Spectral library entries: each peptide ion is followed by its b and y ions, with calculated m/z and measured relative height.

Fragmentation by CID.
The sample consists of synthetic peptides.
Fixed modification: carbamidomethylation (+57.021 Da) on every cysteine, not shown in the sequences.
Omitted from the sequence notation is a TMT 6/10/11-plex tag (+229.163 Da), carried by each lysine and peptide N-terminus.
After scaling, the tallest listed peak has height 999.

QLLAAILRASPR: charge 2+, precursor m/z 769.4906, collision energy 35
<peaks>
• 272.172 = 128 "y_2"
• 350.217 = 26 "y_6²⁺"
• 358.229 = 845 "b_1"
• 359.204 = 819 "y_3"
• 430.241 = 256 "y_4"
• 442.277 = 51 "y_8²⁺"
• 471.313 = 666 "b_2"
• 477.796 = 230 "y_9²⁺"
• 534.338 = 102 "y_10²⁺"
• 554.874 = 205 "b_8²⁺"
• 584.397 = 692 "b_3"
• 586.342 = 205 "y_5"
• 590.392 = 410 "b_9²⁺"
• 590.880 = 359 "y_11²⁺"
• 633.908 = 435 "b_10²⁺"
• 655.434 = 768 "b_4"
• 682.435 = 768 "b_11²⁺"
• 699.426 = 230 "y_6"
• 726.471 = 999 "b_5"
• 812.510 = 154 "y_7"
• 839.555 = 461 "b_6"
• 883.547 = 307 "y_8"
• 952.639 = 282 "b_7"
• 954.584 = 282 "y_9"
• 1067.668 = 410 "y_10"
• 1108.740 = 333 "b_8"
• 1179.777 = 205 "b_9"
• 1180.752 = 897 "y_11"
• 1266.810 = 384 "b_10"
• 1363.862 = 307 "b_11"
</peaks>

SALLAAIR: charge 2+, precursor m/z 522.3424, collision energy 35
<peaks>
• 175.119 = 290 "y_1"
• 272.184 = 10 "y_5²⁺"
• 288.203 = 40 "y_2"
• 317.202 = 130 "b_1"
• 359.240 = 50 "y_3"
• 388.239 = 110 "b_2"
• 430.277 = 90 "y_4"
• 501.323 = 300 "b_3"
• 543.361 = 120 "y_5"
• 614.407 = 330 "b_4"
• 656.445 = 140 "y_6"
• 685.445 = 480 "b_5"
• 727.482 = 210 "y_7"
• 756.482 = 999 "b_6"
• 869.566 = 350 "b_7"
</peaks>

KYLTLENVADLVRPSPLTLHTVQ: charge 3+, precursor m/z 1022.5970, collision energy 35
<peaks>
• 432.291 = 14 "b_3²⁺"
• 482.815 = 14 "b_4²⁺"
• 484.251 = 43 "y_4"
• 498.280 = 14 "y_9²⁺"
• 539.357 = 14 "b_5²⁺"
• 587.428 = 116 "b_1"
• 597.336 = 14 "y_5"
• 603.879 = 58 "b_6²⁺"
• 660.900 = 145 "b_7²⁺"
• 674.391 = 43 "y_12²⁺"
• 698.383 = 14 "y_6"
• 710.434 = 87 "b_8²⁺"
• 730.933 = 58 "y_13²⁺"
• 745.953 = 43 "b_9²⁺"
• 750.491 = 29 "b_2"
• 788.446 = 43 "y_14²⁺"
• 803.466 = 232 "b_10²⁺"
• 811.467 = 14 "y_7"
• 823.965 = 145 "y_15²⁺"
• 860.008 = 159 "b_11²⁺"
• 863.576 = 58 "b_3"
• 873.499 = 116 "y_16²⁺"
• 908.520 = 174 "y_8"
• 909.542 = 130 "b_12²⁺"
• 930.521 = 130 "y_17²⁺"
• 964.623 = 188 "b_4"
• 987.593 = 405 "b_13²⁺"
• 995.552 = 145 "y_9"
• 1051.584 = 29 "y_19²⁺"
• 1077.707 = 29 "b_5"
• 1079.635 = 101 "b_15²⁺"
• 1092.605 = 58 "y_10"
• 1128.162 = 43 "b_16²⁺"
• 1158.650 = 14 "y_21²⁺"
• 1184.704 = 188 "b_17²⁺"
• 1206.750 = 58 "b_6"
• 1235.228 = 362 "b_18²⁺"
• 1240.181 = 29 "y_22²⁺"
• 1248.706 = 58 "y_11"
• 1291.770 = 999 "b_19²⁺"
• 1320.793 = 72 "b_7"
• 1347.774 = 43 "y_12"
• 1360.299 = 159 "b_20²⁺"
• 1410.823 = 43 "b_21²⁺"
• 1419.861 = 29 "b_8"
• 1460.357 = 43 "b_22²⁺"
• 1460.858 = 87 "y_13"
• 1605.925 = 101 "b_10"
• 1646.922 = 14 "y_15"
</peaks>

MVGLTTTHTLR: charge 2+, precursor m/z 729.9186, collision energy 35
<peaks>
• 288.203 = 50 "y_2"
• 361.211 = 689 "b_1"
• 364.706 = 10 "y_6²⁺"
• 389.251 = 30 "y_3"
• 415.230 = 50 "y_7²⁺"
• 460.279 = 509 "b_2"
• 500.283 = 70 "y_9²⁺"
• 517.301 = 360 "b_3"
• 526.310 = 130 "y_4"
• 535.797 = 110 "b_8²⁺"
• 586.321 = 679 "b_9²⁺"
• 627.357 = 190 "y_5"
• 630.385 = 420 "b_4"
• 642.863 = 220 "b_10²⁺"
• 731.432 = 20 "b_5"
• 829.453 = 430 "y_7"
• 832.480 = 190 "b_6"
• 933.528 = 260 "b_7"
• 942.537 = 200 "y_8"
• 999.558 = 999 "y_9"
• 1070.587 = 100 "b_8"
• 1098.627 = 929 "y_10"
• 1171.634 = 100 "b_9"
• 1284.718 = 180 "b_10"
</peaks>